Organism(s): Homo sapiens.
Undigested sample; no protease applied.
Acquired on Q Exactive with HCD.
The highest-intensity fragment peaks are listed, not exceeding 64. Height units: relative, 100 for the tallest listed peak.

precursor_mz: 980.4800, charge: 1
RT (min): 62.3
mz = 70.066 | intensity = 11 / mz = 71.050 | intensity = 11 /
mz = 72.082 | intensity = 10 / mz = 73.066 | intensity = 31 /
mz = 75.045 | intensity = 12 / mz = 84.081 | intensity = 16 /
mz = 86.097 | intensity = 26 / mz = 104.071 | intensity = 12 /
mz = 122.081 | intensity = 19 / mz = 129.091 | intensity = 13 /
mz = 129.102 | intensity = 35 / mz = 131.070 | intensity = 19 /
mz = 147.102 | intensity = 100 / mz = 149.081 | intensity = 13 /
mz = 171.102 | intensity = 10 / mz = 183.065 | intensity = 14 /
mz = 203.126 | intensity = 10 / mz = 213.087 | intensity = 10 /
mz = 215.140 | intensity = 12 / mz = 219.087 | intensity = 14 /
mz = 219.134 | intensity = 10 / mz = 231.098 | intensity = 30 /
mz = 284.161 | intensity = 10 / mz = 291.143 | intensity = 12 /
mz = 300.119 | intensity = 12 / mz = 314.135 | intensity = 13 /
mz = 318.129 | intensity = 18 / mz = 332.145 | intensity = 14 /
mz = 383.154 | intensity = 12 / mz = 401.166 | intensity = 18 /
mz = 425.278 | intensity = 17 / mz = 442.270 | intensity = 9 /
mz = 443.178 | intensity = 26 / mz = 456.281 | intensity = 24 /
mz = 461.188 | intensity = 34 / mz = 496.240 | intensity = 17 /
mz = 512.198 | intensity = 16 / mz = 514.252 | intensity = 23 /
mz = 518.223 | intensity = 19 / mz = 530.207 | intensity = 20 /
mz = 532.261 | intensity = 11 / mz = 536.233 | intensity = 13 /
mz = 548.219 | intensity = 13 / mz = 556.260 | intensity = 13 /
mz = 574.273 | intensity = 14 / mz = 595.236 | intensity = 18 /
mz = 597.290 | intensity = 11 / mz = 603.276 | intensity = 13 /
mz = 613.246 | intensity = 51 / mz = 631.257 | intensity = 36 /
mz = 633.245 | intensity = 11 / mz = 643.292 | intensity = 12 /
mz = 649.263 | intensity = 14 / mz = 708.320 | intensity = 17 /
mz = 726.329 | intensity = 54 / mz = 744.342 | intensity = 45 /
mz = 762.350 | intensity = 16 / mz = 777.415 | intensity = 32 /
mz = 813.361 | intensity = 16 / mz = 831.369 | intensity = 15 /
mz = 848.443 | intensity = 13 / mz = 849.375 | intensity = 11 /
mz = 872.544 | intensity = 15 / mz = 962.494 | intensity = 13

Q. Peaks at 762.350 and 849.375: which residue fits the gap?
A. Observed 87.025, residue mass 87.032, matched to serine (S).

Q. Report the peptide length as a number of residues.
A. It has 9 residues.

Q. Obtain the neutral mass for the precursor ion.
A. Neutral mass: 979.473 Da; formula: (m/z − 1.00728) × 1.

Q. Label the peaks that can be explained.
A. y2 (219.13); b2 (231.10); b3 (332.15); b4 (461.19); b5 (548.22); b6 (649.26); b7 (762.35); b8 (849.38); b4-18 (443.18); b5-18 (530.21); b6-18 (631.26); b7-18 (744.34); b8-18 (831.37); TES-18 internal (300.12); TES internal (318.13); immonium L/I (86.10)

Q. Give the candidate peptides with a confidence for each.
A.
1. TETESTLSL (very strong, 99%)

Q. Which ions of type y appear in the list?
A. y2.

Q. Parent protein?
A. 3-hydroxy-3-methylglutaryl-coenzyme A reductase (HMGCR, P04035), residues 342 to 350.

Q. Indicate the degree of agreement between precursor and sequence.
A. The deviation from the calculated m/z of 980.4782 is +1.8 ppm.